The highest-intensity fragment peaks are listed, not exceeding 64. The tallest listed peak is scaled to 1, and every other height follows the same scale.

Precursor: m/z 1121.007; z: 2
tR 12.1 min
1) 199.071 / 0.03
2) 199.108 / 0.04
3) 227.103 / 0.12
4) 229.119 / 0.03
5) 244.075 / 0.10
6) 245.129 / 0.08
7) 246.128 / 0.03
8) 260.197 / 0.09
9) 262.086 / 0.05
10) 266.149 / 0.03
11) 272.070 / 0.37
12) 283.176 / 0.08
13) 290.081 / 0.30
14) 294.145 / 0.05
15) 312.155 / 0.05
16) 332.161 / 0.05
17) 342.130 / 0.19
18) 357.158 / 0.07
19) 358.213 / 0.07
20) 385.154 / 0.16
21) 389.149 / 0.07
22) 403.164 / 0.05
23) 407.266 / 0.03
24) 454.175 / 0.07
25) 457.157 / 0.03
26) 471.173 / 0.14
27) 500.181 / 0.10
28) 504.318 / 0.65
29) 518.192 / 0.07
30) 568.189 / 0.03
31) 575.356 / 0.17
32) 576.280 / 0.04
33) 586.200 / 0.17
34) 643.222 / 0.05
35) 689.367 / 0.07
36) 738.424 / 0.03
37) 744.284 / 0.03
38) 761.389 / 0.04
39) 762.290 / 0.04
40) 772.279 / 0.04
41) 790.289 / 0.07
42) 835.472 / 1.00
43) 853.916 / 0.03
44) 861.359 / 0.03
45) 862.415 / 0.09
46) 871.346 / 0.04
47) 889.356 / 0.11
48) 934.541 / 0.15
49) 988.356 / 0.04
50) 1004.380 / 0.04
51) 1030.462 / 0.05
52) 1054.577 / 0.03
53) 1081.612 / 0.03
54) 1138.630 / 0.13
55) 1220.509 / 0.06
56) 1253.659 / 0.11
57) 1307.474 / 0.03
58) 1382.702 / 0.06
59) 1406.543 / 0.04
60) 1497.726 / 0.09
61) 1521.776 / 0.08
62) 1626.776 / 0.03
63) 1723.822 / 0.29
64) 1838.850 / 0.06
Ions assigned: [(260.197, "y2 +LK"), (407.266, "y3 +F"), (504.318, "y4 +P"), (575.356, "y5 +A"), (738.424, "y6 +Y"), (835.472, "y7 +P"), (934.541, "y8 +V"), (1081.612, "y9 +F"), (1138.630, "y10 +G"), (1253.659, "y11 +D"), (1382.702, "y12 +E"), (1497.726, "y13 +D"), (1626.776, "y14 +E"), (1723.822, "y15 +P"), (862.415, "y15(2+)"), (1838.850, "y16 +D"), (290.081, "b2 +EC[Carbamidomethyl]"), (403.164, "b3 +L"), (518.192, "b4 +D"), (744.284, "b6 +PE"), (988.356, "b8 +DE"), (1307.474, "b11 +DGF"), (1406.543, "b12 +V"), (272.070, "b2-18"), (385.154, "b3-18"), (500.181, "b4-18"), (262.086, "a2"), (199.108, "internal PE-28"), (227.103, "internal PE"), (229.119, "internal LD"), (245.129, "internal PF"), (332.161, "internal PYA"), (342.130, "internal DPE"), (358.213, "internal PFL"), (389.149, "internal C[Carbamidomethyl]LD"), (457.157, "internal DPED"), (471.173, "internal PEDE"), (576.280, "internal PYAPF"), (586.200, "internal PEDED"), (643.222, "internal PEDEDG"), (689.367, "internal PYAPFL")]
Putative IDs:
1) EC[Carbamidomethyl]LDPEDEDGFVPYAPFLK, 0.99
Calculated mass: 2239.9984 Da
Explained intensity: 82%
From protein: Myosin light chain alkali (A0A9E7YV02)
Protein positions: 128-146
Precursor neutral mass: 2239.999 Da

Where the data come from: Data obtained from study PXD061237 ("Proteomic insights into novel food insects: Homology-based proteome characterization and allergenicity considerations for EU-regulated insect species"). Sample conditions: material: dried whole insect powder. Protein cleavage by trypsin. MS instrument: Q Exactive HF.